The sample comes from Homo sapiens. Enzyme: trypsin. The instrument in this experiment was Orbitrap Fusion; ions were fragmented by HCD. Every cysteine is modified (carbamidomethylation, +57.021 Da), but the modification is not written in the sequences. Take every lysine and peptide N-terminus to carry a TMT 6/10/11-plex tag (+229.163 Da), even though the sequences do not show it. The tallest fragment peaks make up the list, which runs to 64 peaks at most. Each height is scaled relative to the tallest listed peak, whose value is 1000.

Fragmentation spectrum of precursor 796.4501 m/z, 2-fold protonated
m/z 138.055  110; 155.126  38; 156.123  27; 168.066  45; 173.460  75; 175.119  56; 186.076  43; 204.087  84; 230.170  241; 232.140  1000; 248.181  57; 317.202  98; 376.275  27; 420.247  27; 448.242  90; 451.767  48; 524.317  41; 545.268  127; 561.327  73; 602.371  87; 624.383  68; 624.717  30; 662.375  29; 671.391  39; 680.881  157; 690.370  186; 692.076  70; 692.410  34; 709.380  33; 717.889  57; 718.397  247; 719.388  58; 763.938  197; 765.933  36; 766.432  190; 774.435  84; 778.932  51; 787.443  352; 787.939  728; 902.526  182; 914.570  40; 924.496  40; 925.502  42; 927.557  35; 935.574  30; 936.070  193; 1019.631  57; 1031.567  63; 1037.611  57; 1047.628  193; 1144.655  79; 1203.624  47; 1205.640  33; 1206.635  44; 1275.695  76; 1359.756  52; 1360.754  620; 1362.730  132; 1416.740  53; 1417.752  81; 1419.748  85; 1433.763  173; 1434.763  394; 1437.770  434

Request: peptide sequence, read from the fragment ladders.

Precursor at m/z 796.4501 and 2+, hence neutral mass 1590.886 Da.

y series | from C-terminus | start H2O + H+ (19.018):
y1 175.119: +156.101 = R
y2 232.140: +57.021 = G
y 545.268: +313.128 = an unread stretch
y 902.526: +357.258 = K(+229.16)
y 1031.567: +129.041 = E
y 1144.655: +113.088 = L/I
y 1275.695: +131.040 = M
End of the y ladder to MH+: 316.20 = S with the terminal +229.16

Reading from the N-terminal end, the b series starts at a proton (1.007):
b1 317.202: +316.195 = S with the terminal +229.16
b2 448.242: +131.040 = M
b3 561.327: +113.085 = L/I
b4 690.370: +129.043 = E
b5 1047.628: +357.258 = K(+229.16)
b 1360.754: +313.126 = an unread stretch
Delta mass, final b ion to full peptide (MH+ minus water): 213.13 = a gap that fits G + R, or N + V (order open)

Result: SMLEK(313.126 Da)GR, incomplete where a mass is shown. I and L are not distinguished.

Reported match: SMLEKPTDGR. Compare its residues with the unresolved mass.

313.126 = PTD (calculated 313.127)
Peptide mass: 1590.881 Da (calculated).

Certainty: 99%
Interpreted peaks: {"175.119": "y(1)", "230.170": "intact tag", "232.140": "y(2)", "317.202": "b(1)", "420.247": "a(2)", "448.242": "b(2)", "451.767": "y(6)++", "524.317": "b(5)++", "545.268": "y(5)", "561.327": "b(3)", "662.375": "a(4)", "671.391": "int KPTD", "680.881": "b(8)++", "690.370": "b(4)", "787.443": "parent-H2O++", "787.939": "parent-NH3++", "902.526": "y(6)", "1019.631": "a(5)", "1031.567": "y(7)", "1047.628": "b(5)", "1144.655": "y(8)", "1275.695": "y(9)", "1360.754": "b(8)"}